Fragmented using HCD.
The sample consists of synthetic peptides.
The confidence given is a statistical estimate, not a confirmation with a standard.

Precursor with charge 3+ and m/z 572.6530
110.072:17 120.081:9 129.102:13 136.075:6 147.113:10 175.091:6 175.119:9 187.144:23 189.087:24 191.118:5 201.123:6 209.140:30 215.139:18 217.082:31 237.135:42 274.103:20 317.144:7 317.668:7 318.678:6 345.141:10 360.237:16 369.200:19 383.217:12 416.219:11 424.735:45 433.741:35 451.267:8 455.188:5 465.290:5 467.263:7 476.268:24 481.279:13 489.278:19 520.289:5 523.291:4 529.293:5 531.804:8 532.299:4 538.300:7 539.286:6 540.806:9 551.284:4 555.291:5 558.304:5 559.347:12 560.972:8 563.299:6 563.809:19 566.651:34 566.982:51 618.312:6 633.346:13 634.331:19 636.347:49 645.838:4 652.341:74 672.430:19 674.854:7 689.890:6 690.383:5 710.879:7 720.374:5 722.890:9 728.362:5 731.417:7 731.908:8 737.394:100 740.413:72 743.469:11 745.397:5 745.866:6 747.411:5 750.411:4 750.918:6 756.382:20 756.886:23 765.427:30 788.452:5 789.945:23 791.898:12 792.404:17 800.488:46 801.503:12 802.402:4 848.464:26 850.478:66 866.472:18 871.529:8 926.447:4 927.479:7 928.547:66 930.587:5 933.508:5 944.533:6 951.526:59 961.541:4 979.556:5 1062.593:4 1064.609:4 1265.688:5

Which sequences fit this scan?
  HVTISNITLTFEGKR (prob. 0.99)

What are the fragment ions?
{"110.072": "immonium H", "120.081": "immonium F", "175.119": "y1", "187.144": "TI-CO internal", "201.123": "VT internal", "209.140": "a2", "215.139": "TI internal", "237.135": "b2", "317.668": "b6-H2O^2", "318.678": "y5^2", "360.237": "y3", "369.200": "y6^2", "383.217": "b7^2", "424.735": "b8-H2O^2", "433.741": "b8^2", "451.267": "b4", "467.263": "y8-H2O^2", "476.268": "y8^2", "481.279": "b9-H2O^2", "489.278": "y4", "520.289": "b5-H2O", "531.804": "b10-H2O^2", "532.299": "b10-NH3^2", "538.300": "b5", "540.806": "b10^2", "566.651": "precursor-H2O^3", "566.982": "precursor-NH3^3", "633.346": "y11^2", "634.331": "b6-H2O", "636.347": "y5", "652.341": "b6", "689.890": "y12^2", "720.374": "y6-NH3", "737.394": "y6", "740.413": "y13^2", "747.411": "b7-H2O", "765.427": "b7", "789.945": "y14^2", "848.464": "b8-H2O", "850.478": "y7", "866.472": "b8", "933.508": "y8-H2O", "951.526": "y8", "961.541": "b9-H2O", "979.556": "b9", "1062.593": "b10-H2O", "1064.609": "y9", "1265.688": "y11"}

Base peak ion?
The annotation at m/z 737.394 is y6, which stands for the last 6 residues (TFEGKR), charge 1+.

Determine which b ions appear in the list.
b2, b4, b5, b6, b7, b8, b9 and b10.

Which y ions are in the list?
y1, y3, y4, y5, y6, y7, y8, y9, y11, y12, y13 and y14.